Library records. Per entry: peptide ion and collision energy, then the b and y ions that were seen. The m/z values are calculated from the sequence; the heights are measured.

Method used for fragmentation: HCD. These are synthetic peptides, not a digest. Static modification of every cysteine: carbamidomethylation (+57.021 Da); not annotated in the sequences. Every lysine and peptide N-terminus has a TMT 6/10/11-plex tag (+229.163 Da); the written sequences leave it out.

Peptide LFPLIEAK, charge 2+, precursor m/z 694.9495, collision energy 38
343.254 (100) (b1),
490.323 (75) (b2),
899.576 (58) (y6),
447.313 (34) (y2),
576.355 (29) (y3),
376.276 (25) (y1),
689.440 (18) (y4),
1046.645 (18) (y7),
700.460 (13) (b4),
813.544 (7) (b5),
942.586 (7) (b6),
802.524 (6) (y5),
450.292 (4) (y6^2),
587.375 (4) (b3),
523.826 (3) (y7^2),
1013.623 (3) (b7)

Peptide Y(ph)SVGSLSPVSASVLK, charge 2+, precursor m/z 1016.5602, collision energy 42
376.276 (100) (y1),
489.360 (65) (y2),
473.200 (58) (b1),
560.232 (55) (b2),
659.300 (28) (b3),
675.460 (26) (y4),
716.322 (24) (b4),
803.354 (24) (b5),
833.529 (23) (y6),
588.428 (19) (y3),
1029.651 (19) (y8),
746.497 (13) (y5),
916.438 (12) (b6),
1003.470 (12) (b7),
1116.683 (9) (y9),
1199.591 (4) (b9),
1373.820 (3) (y12),
932.598 (2) (y7),
1100.523 (2) (b8),
1229.767 (2) (y10),
1316.799 (2) (y11),
1357.660 (1) (b11),
1559.921 (1) (y14)

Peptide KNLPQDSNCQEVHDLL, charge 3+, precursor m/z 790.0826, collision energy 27
886.954 (100) (b11^2),
577.850 (80) (b6^2),
936.488 (80) (b12^2),
497.272 (60) (y4),
407.781 (50) (b3^2),
758.403 (30) (b9^2),
520.337 (20) (b5^2),
678.388 (20) (b8^2),
822.432 (20) (b10^2),
596.340 (10) (y5),
814.555 (10) (b3)

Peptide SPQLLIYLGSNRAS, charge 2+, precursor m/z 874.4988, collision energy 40
317.202 (100) (b1),
655.398 (66) (b4),
768.482 (65) (b5),
542.314 (50) (b3),
881.566 (33) (b6),
1431.795 (30) (y13),
867.432 (29) (y8),
980.516 (23) (y9),
591.284 (19) (y6),
1093.600 (19) (y10),
704.369 (15) (y7),
1206.684 (12) (y11),
1044.629 (11) (b7),
333.188 (8) (y3),
534.263 (7) (y5),
786.459 (7) (b12^2),
447.231 (6) (y4),
1334.743 (4) (y12),
1157.713 (3) (b8),
414.255 (2) (b2)

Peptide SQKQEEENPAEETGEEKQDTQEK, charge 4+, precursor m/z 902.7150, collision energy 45
716.378 (100) (b8^2),
376.276 (80) (y1),
659.356 (64) (b7^2),
734.425 (63) (y4),
594.835 (61) (b6^2),
530.314 (59) (b5^2),
505.318 (42) (y2),
445.261 (40) (b2),
317.202 (36) (b1),
849.452 (31) (y5),
633.377 (23) (y3),
465.792 (22) (b4^2),
977.510 (22) (y6),
401.763 (21) (b3^2),
1188.662 (19) (b6),
1431.748 (19) (b8),
1059.620 (18) (b5),
930.577 (17) (b4),
802.519 (16) (b3),
1317.705 (15) (b7),
764.904 (12) (b9^2),
667.888 (11) (y7^2),
800.423 (7) (b10^2),
825.441 (7) (y10^2),
732.409 (5) (y8^2),
875.965 (5) (y11^2),
940.486 (4) (y12^2),
1334.768 (4) (y7)

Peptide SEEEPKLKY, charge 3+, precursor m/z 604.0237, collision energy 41
704.330 (100) (b4),
575.287 (82) (b3),
553.871 (77) (y5^2),
446.245 (60) (b2),
539.339 (60) (y2),
652.423 (37) (y3),
317.202 (35) (b1),
579.824 (32) (b6^2),
636.366 (14) (b7^2),
1106.734 (12) (y5),
618.392 (11) (y6^2),
682.913 (9) (y7^2),
801.383 (9) (b5),
747.434 (8) (y8^2),
1009.681 (3) (y4),
505.344 (2) (y4^2)

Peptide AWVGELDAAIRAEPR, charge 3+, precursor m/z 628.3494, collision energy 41
272.172 (100) (y2),
175.119 (26) (y1),
442.259 (23) (y8^2),
301.207 (22) (b1),
487.287 (19) (b2),
772.419 (13) (b5),
586.355 (11) (b3),
643.377 (9) (b4),
1000.530 (6) (b7),
472.251 (5) (y4),
806.438 (4) (b13^2),
556.315 (3) (y10^2),
706.398 (3) (b11^2),
698.881 (2) (y13^2),
791.920 (2) (y14^2),
883.511 (2) (y8),
998.538 (2) (y9),
401.214 (1) (y3),
406.741 (1) (y7^2),
649.347 (1) (y12^2),
812.474 (1) (y7),
885.503 (1) (b6),
1071.567 (1) (b8),
1142.604 (1) (b9)

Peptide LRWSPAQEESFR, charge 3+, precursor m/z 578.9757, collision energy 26
663.854 (100) (b9^2),
707.370 (83) (b10^2),
175.119 (71) (y1),
599.333 (67) (b8^2),
409.219 (58) (y3),
538.262 (52) (y4),
482.230 (45) (y8^2),
667.305 (41) (y5),
780.904 (41) (b11^2),
534.811 (38) (b7^2),
963.453 (38) (y8),
795.363 (36) (y6),
386.737 (33) (b4^2),
250.181 (31) (b2^2),
470.782 (31) (b6^2),
866.400 (21) (y7),
343.221 (16) (b3^2),
322.187 (8) (y2),
696.836 (8) (y11^2),
940.557 (8) (b6),
525.746 (6) (y9^2),
398.185 (5) (y6^2)

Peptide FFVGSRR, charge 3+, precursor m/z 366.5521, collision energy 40
377.239 (100) (b1),
175.119 (74) (y1),
524.307 (30) (b2),
361.209 (10) (y6^2),
475.274 (10) (y4),
287.675 (5) (y5^2),
574.342 (5) (y5),
238.140 (3) (y4^2),
680.397 (3) (b4),
721.410 (3) (y6),
209.630 (2) (y3^2),
623.375 (2) (b3),
166.114 (1) (y2^2),
331.220 (1) (y2)

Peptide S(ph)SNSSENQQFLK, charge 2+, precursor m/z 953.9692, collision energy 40
376.276 (100) (y1),
489.360 (39) (y2),
636.428 (36) (y3),
764.487 (12) (y4),
397.169 (10) (b1),
892.545 (7) (y5),
1006.588 (6) (y6),
598.244 (4) (b3),
1222.663 (4) (y8),
1015.393 (3) (b7)

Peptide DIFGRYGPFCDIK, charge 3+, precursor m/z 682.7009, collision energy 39
489.360 (100) (y2),
376.276 (96) (y1),
779.372 (93) (b11^2),
345.197 (66) (b1),
851.453 (39) (y12^2),
764.417 (38) (y4),
604.387 (34) (y3),
458.281 (28) (b2),
605.350 (26) (b3),
409.740 (23) (b5^2),
794.911 (13) (y11^2),
911.486 (13) (y5),
662.371 (12) (b4),
1065.560 (12) (y7),
1008.539 (9) (y6),
504.773 (8) (y6^2),
721.377 (7) (y10^2),
641.843 (6) (b9^2),
835.914 (6) (b12^2),
519.782 (5) (b7^2),
533.284 (5) (y7^2),
721.858 (5) (b10^2),
1228.623 (5) (y8)

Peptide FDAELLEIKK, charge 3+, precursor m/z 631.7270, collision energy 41
692.345 (100) (b4),
492.266 (97) (b2),
805.429 (64) (b5),
376.276 (61) (y1),
1047.556 (55) (b7),
918.513 (39) (b6),
423.812 (35) (y3^2),
701.458 (35) (y8^2),
733.534 (30) (y2),
563.303 (28) (b3),
975.660 (27) (y4),
377.239 (25) (b1),
601.418 (23) (y6^2),
1088.744 (20) (y5),
758.971 (19) (y9^2),
759.453 (19) (b9^2),
846.618 (19) (y3),
488.334 (17) (y4^2),
1160.640 (17) (b8),
544.876 (15) (y5^2),
665.939 (11) (y7^2),
367.270 (7) (y2^2),
1201.828 (7) (y6),
1330.871 (4) (y7),
1401.908 (2) (y8)

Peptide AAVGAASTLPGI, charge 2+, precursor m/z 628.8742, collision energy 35
286.176 (100) (y3),
599.371 (32) (b5),
858.488 (23) (b8),
670.409 (20) (b6),
757.441 (14) (b7),
471.313 (13) (b3),
528.334 (12) (b4),
372.244 (8) (b2),
971.572 (8) (b9),
189.123 (5) (y2),
301.207 (5) (b1),
399.260 (3) (y4)

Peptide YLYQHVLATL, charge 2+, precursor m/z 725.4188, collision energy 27
517.287 (100) (b6^2),
609.348 (86) (b8^2),
467.753 (85) (b5^2),
573.829 (82) (b7^2),
659.871 (27) (b9^2),
797.440 (18) (b4),
934.498 (9) (b5),
1033.567 (8) (b6),
233.150 (7) (y2),
669.381 (5) (b3),
417.271 (3) (y4),
304.187 (2) (y3),
506.318 (2) (b2),
516.339 (2) (y5),
653.398 (2) (y6),
393.234 (1) (b1),
1146.651 (1) (b7)